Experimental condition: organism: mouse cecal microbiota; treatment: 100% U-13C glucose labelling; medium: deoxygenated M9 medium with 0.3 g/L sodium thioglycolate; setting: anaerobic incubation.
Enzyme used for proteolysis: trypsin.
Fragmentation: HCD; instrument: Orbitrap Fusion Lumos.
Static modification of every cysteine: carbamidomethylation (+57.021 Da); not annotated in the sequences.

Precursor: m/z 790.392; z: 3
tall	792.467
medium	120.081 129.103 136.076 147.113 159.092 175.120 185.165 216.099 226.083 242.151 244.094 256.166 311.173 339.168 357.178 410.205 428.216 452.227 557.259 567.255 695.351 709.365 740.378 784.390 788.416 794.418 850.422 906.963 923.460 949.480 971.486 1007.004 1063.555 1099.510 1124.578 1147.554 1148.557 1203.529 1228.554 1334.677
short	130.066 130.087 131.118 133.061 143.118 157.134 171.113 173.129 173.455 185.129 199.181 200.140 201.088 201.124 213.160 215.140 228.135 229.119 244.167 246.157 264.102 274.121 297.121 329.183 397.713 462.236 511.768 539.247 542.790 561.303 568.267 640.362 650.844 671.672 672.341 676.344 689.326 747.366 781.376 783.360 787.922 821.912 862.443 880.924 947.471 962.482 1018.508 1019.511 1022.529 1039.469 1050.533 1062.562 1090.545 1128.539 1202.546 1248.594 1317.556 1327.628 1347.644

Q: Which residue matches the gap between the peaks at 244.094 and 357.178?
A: That is a gap of 113.084, so it matches leucine or isoleucine (L/I) (residue mass 113.084).

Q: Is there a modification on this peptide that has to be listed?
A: None to report.

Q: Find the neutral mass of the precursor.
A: Mass (neutral) 2368.154 Da, computed as (m/z − 1.00728) × 3.

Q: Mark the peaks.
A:
850.422  y15++
1007.004  y18++
244.094  b2
136.076  immonium Y
784.390  precursor-H2O+++
695.351  y6
567.255  y5
906.963  y16++
971.486  y17++
357.178  b3
452.227  y4
923.460  y8
226.083  b2-H2O
794.418  y7
175.120  y1
410.205  b4-H2O
339.168  b3-H2O
1063.555  y19++
557.259  b5
216.099  a2
740.378  y13++
428.216  b4
709.365  y19+++
1022.529  y9
228.135  int. NI
397.713  y7++
821.912  y14++
329.183  a3
157.134  int. IA-CO
539.247  b5-H2O
201.124  int. VE-CO
229.119  int. VE
200.140  int. NI-CO
185.129  int. IA
143.118  int. LG-CO
671.672  y18+++
201.088  int. AE
1347.644  b12
561.303  y10++
171.113  int. LG
462.236  y8++
962.482  y17-H2O++
511.768  y9++

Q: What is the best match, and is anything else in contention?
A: ENIAELGYKDDVVEVKDGYGR
How sure: very high